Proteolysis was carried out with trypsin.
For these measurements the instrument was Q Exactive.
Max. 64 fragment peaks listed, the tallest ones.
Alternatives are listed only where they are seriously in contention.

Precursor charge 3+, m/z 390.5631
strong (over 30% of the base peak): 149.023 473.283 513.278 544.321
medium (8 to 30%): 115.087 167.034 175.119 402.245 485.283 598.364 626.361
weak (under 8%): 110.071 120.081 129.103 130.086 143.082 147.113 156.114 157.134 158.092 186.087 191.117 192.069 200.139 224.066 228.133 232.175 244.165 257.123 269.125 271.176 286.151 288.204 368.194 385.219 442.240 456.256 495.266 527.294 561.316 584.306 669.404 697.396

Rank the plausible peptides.
#1 ERVGAIAANIR, 99%

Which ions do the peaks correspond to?
175.12 y1 +R
288.20 y2 +I
402.25 y3 +N
473.28 y4 +A
544.32 y5 +A
286.15 b2 +ER
385.22 b3 +V
442.24 b4 +G
513.28 b5 +A
626.36 b6 +I
697.40 b7 +A
158.09 y1-NH3
271.18 y2-NH3
456.26 y4-NH3
527.29 y5-NH3
269.13 b2-NH3
368.19 b3-NH3
495.27 b5-H2O
485.28 a5
598.36 a6
669.40 a7
115.09 int(AA-CO)
143.08 int(AA)
186.09 int(AN)
200.14 int(NI-CO)
228.13 int(NI)
257.12 int(AAN)

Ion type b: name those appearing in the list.
b2, b3, b4, b5, b6 and b7.

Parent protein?
Large ribosomal subunit protein uL6 (rplF, P46898), residues 140 to 150.

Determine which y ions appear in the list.
y1, y2, y3, y4 and y5.

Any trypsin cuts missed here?
n = 1; after R2.